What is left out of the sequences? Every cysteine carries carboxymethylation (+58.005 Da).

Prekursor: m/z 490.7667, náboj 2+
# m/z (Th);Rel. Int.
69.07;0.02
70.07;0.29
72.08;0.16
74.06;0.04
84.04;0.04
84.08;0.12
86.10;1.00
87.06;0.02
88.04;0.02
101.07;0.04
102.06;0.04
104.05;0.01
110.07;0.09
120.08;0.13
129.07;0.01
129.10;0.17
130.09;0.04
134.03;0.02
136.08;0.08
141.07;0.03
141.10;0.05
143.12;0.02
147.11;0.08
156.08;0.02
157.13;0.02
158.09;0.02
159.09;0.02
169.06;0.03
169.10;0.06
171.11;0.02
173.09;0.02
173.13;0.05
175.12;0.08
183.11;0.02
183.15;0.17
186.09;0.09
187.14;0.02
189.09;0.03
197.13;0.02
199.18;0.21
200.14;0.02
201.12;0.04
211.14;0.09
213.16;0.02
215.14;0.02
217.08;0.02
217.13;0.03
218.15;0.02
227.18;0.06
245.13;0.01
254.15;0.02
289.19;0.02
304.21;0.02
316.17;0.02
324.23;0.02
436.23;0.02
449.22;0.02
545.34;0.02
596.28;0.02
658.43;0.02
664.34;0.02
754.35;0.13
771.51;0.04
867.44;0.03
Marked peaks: L/I immonium = 86.10; a2 = 199.18; y6 = 754.35; F immonium = 120.08; y1 = 175.12; b2 = 227.18; T immonium = 74.06; y7 = 867.44; internal-LG-CO = 143.12; y1-NH3 = 158.09; y4 = 596.28; internal-LG = 171.11; y3 = 449.22
Suggested sequence: ILGTFLCR 0.99
Modified residues: only the fixed ones | Chemical formula: C44H73N11O12S | Theoretical neutral mass: 979.5161 Da | Precursor mass error: +2.8 ppm | Explained intensity: 42% | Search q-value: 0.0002 | Protein: Ankyrin repeat and IBR domain-containing protein 1 (ANKIB1, A0A8I3X1Z6) | Protein positions: 100-107 | Species: Callithrix jacchus | Order not fixed by the main ion series: G3-T4, L6-C7

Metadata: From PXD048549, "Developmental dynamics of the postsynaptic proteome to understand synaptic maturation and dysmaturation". Organisms in this study: Callithrix jacchus and Mus musculus. Sample conditions: health: normal; time: adult; extract: postsynaptic density fraction. Enzymatic digestion was performed using trypsin. Run on Q Exactive HF-X, fragmented with HCD.